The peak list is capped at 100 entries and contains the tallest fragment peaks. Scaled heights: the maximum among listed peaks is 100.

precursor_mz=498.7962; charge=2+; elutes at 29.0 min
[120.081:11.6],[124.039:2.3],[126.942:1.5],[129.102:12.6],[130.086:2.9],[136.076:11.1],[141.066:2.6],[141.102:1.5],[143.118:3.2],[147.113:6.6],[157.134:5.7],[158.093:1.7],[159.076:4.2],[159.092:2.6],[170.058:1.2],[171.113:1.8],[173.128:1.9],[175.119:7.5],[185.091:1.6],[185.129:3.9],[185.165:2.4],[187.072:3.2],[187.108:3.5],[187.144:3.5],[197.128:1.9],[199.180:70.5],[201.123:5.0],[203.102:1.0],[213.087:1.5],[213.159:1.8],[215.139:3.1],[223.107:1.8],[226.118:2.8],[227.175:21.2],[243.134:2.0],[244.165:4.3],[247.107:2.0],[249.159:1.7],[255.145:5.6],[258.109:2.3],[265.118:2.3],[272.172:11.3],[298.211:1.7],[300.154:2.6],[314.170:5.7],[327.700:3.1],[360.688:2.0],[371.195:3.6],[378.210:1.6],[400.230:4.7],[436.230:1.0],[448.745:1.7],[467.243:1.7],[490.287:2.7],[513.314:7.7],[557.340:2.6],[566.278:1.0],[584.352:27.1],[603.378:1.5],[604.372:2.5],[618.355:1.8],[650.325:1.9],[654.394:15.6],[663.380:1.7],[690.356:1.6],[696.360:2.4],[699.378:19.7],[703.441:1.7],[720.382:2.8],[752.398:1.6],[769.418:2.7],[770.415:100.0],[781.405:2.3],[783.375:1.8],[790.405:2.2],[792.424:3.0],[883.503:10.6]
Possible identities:
* IIADALQPR: 99%
Mods: none | Calculated monoisotopic mass: 995.5764 Da | Precursor error: +1.5 ppm | Bonds covered: 8 of 8 | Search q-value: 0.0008 | Precursor neutral mass: 995.578 Da | Stretches of unproven order: none
What each peak is: 157.134 internal-IA-CO, 158.093 y1-NH3, 159.076 internal-AD-CO, 175.119 y1, 185.129 internal-IA, 187.072 internal-AD, 199.180 a2, 226.118 internal-QP, 227.175 b2, 255.145 y2-NH3, 258.109 internal-ADA, 272.172 y2, 298.211 b3, 300.154 internal-IAD, 371.195 internal-IADA, 400.230 y3, 490.287 prec-NH3++, 513.314 y4, 584.352 y5, 699.378 y6, 752.398 y7-H2O, 770.415 y7, 883.503 y8

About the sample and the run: Digestion was done with trypsin. How were the ions fragmented? By HCD.